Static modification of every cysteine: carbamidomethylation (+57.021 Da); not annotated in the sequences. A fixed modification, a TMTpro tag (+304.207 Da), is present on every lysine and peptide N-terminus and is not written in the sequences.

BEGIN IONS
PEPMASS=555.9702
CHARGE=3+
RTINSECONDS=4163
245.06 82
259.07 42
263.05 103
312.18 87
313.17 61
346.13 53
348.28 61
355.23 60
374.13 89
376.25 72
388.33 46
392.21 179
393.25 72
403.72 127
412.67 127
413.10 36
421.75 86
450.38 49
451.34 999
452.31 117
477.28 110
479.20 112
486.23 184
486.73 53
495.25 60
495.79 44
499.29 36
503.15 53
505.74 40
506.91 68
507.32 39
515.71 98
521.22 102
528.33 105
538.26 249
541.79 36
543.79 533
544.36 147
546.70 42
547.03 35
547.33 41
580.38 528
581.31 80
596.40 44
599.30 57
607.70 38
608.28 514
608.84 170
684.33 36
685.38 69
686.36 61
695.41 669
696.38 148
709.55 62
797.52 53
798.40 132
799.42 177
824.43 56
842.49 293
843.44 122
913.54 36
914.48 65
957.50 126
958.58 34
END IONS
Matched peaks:
451.34  y1 +K
580.38  y2 +E
709.55  y3 +E
355.23  y3(2+)
486.23  y5(2+) +FD
376.25  b1 +A
596.40  b3 +YG
695.41  b4 +V
842.49  b5 +F
421.75  b5(2+)
957.50  b6 +D
479.20  b6(2+)
543.79  b7(2+) +E
608.28  b8(2+) +E
403.72  y4-H2O(2+)
477.28  y5-H2O(2+)
412.67  y4(2+) or b5-H2O(2+)
452.31  y1 13C
581.31  y2 13C
696.38  b4 13C
843.44  b5 13C
958.58  b6 13C
Best candidate: AYGVFDEEK
Confidence in the match: 0.99
Other possibilities: -
Bond coverage: 7 of 8; Residues the ladder does not order: Y2-G3

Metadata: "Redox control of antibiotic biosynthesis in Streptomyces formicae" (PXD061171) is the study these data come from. Taxon: Streptomyces formicae. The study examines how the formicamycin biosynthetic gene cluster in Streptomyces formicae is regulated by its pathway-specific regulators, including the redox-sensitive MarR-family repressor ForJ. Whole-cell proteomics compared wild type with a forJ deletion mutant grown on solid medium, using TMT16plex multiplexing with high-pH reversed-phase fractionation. Recorded for this sample: material: whole-cell biomass; medium: SFM agar; time: 5 days growth. Proteolytic enzyme: trypsin. Measured on Orbitrap Eclipse (CID). Fragment masses are of low resolution, good to about 0.5 m/z.